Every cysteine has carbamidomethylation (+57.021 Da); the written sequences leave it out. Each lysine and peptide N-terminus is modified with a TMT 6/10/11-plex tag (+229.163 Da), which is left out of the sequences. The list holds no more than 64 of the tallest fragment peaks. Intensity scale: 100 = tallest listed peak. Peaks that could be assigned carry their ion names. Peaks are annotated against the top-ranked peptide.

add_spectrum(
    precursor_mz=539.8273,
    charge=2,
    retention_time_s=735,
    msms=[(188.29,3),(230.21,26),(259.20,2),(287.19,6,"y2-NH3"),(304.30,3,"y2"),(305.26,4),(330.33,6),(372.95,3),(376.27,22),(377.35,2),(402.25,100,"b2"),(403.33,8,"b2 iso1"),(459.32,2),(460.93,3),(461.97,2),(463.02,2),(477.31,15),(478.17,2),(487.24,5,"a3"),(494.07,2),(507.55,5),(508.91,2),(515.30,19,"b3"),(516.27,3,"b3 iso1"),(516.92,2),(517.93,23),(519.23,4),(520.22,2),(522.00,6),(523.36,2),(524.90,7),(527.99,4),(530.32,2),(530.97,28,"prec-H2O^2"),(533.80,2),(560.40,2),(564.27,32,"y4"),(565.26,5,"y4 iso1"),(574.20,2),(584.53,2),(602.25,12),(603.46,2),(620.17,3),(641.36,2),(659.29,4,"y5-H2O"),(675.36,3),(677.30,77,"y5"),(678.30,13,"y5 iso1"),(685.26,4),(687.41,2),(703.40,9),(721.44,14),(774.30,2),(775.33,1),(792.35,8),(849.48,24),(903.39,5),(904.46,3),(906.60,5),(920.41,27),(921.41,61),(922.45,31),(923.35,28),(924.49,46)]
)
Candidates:
1. ATLLFER (75%)
Measured neutral mass: 1077.640 Da

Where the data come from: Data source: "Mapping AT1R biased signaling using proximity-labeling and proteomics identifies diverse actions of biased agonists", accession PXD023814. Sample organism: Homo sapiens. Recorded for this sample: material: cells (streptavidin-enriched proximity-labeled proteins); genotype: doxycycline-inducible AT1R-APEX overexpression; extract: biotin-streptavidin enrichment; method: TMT multiplexed labeling, Orbitrap. Protease for the digest: trypsin. For these spectra the fragmentation method was CID. The fragment scans are low resolution (about ±0.5 m/z).